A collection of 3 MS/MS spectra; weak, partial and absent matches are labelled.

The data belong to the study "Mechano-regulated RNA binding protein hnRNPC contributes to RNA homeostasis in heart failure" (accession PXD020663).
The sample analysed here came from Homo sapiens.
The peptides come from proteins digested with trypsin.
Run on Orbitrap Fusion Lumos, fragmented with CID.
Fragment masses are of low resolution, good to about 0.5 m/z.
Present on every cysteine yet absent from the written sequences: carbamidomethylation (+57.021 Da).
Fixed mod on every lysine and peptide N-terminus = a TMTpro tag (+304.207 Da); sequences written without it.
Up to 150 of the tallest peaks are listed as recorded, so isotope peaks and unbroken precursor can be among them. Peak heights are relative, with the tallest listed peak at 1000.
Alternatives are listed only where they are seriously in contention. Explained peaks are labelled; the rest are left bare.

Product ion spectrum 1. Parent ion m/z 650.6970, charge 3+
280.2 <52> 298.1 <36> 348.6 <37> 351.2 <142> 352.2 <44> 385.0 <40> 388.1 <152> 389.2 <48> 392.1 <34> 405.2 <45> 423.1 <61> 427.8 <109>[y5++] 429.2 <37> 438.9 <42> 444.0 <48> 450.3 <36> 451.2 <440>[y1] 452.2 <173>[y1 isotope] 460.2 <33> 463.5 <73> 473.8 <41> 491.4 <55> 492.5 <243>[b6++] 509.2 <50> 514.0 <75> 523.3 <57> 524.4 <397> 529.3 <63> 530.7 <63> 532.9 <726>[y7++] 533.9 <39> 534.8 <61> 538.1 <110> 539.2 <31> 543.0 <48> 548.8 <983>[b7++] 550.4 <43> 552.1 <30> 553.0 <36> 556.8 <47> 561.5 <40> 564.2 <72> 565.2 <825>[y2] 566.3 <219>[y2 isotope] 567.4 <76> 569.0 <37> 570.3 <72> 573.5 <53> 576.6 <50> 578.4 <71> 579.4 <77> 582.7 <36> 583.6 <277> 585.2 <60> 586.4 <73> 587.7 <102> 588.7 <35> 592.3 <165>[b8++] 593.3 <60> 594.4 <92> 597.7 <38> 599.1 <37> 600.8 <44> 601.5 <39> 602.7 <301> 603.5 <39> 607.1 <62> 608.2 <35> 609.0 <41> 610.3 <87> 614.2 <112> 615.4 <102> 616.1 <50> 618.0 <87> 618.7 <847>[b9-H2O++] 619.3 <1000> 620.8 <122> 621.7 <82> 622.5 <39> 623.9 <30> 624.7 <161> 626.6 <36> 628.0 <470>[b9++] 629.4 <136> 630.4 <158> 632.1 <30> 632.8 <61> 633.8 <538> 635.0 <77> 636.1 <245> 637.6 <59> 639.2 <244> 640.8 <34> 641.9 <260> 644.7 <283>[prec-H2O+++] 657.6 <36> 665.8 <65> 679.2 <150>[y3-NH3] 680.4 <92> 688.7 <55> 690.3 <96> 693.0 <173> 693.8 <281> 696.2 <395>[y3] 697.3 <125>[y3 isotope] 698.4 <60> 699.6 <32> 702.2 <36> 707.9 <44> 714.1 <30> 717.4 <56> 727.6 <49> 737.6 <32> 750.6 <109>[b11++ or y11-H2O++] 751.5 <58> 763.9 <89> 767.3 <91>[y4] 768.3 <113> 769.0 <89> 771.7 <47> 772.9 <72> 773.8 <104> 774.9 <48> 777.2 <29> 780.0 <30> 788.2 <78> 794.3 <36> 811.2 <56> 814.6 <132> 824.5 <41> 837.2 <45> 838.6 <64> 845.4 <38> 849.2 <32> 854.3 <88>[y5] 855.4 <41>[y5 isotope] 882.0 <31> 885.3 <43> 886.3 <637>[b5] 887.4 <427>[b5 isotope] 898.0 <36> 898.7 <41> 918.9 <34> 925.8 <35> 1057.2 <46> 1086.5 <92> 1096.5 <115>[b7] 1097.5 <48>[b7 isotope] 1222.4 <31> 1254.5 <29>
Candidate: QN[-17.0265]GWLPISAMNK (55%); alternatively Q[-17.0265]NGWLPISAMNK (20%)
The peaks do not settle the modification site.

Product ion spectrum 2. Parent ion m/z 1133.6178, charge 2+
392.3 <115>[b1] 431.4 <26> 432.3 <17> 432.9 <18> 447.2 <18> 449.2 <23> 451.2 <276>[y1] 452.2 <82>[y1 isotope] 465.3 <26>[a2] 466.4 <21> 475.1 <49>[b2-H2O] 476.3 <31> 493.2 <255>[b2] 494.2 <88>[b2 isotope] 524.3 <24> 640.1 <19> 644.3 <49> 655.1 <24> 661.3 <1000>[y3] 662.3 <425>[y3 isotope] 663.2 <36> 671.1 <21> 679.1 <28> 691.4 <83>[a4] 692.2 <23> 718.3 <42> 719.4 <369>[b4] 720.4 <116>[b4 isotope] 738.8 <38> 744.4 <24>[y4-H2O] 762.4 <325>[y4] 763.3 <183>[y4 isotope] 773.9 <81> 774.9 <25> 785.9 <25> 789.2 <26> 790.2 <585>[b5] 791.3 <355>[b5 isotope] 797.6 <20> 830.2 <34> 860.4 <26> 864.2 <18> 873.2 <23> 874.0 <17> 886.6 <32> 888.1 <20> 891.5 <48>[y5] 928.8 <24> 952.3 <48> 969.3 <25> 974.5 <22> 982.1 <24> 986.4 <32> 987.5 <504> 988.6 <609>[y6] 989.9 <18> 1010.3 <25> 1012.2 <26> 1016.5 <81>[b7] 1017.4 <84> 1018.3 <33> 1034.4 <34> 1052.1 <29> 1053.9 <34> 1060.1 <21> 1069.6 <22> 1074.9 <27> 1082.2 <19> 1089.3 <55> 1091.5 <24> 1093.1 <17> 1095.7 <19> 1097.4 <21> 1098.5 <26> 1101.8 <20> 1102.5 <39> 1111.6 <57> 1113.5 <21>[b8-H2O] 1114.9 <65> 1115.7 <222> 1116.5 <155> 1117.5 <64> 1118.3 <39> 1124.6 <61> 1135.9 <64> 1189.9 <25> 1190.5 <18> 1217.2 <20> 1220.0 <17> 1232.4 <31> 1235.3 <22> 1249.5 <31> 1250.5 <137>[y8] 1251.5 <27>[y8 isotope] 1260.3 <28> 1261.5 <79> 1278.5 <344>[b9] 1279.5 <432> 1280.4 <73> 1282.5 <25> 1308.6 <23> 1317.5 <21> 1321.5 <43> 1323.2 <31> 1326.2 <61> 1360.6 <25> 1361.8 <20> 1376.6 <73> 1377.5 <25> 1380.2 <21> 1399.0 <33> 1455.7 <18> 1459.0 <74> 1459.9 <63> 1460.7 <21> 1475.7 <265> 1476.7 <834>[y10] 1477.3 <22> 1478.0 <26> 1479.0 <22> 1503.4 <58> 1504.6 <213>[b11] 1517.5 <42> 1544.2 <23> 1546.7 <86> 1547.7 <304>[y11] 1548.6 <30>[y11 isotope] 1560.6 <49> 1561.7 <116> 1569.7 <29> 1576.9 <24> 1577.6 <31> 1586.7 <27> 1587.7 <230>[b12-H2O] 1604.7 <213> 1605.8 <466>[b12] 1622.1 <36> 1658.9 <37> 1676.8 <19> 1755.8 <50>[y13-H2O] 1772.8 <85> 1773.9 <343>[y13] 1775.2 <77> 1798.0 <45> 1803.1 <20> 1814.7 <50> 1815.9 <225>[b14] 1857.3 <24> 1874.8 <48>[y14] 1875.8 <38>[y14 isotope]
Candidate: STPEAPEDFPQ[+0.9840]TPLK (65%); alternatively STPEAPEDFPQTPLK via the M+1 peak (25%)
The 1 Da shift has two readings: isotope or deamidation.
Taxon: Homo sapiens

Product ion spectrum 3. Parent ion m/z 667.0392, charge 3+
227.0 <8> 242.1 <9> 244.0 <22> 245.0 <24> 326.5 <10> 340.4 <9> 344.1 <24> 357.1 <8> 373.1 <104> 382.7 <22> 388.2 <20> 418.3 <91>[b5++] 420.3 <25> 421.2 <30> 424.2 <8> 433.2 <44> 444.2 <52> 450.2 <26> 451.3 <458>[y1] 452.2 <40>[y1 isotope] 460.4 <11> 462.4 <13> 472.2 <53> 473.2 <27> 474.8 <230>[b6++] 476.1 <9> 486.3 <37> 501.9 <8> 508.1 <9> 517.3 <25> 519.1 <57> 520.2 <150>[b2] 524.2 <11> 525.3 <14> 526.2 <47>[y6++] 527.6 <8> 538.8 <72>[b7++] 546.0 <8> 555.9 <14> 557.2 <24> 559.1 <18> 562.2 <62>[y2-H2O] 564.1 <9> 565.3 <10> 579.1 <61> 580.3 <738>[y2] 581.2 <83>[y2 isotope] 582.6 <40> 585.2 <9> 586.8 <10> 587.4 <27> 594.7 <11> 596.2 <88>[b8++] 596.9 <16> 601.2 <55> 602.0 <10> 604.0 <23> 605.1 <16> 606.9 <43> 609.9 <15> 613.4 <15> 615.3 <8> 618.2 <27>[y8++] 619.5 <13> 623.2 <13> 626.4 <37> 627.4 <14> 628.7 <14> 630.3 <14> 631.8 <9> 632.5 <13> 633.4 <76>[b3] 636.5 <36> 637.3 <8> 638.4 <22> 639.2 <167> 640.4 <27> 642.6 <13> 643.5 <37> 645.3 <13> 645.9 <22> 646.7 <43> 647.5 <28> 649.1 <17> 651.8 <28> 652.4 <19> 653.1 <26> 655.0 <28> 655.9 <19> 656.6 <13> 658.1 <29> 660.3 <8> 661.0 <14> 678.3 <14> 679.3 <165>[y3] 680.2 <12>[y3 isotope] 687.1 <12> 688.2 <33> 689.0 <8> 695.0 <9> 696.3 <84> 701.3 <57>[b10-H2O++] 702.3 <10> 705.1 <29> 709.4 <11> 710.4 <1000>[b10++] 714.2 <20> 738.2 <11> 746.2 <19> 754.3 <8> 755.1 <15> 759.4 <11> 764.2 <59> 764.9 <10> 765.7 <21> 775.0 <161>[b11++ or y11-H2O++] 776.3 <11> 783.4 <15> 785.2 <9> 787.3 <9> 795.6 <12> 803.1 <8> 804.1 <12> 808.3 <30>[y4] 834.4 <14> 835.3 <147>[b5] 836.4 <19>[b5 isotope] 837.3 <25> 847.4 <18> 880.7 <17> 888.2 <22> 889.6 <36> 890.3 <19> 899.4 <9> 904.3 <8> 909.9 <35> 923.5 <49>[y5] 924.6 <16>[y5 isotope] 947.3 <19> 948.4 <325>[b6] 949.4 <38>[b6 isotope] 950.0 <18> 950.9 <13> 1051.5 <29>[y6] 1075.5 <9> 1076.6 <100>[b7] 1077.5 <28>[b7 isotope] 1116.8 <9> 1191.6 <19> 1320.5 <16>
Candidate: QSIMAIQN[+0.9840]EVEK (99%)
Mass error: +0.2 ppm
Taxon: Homo sapiens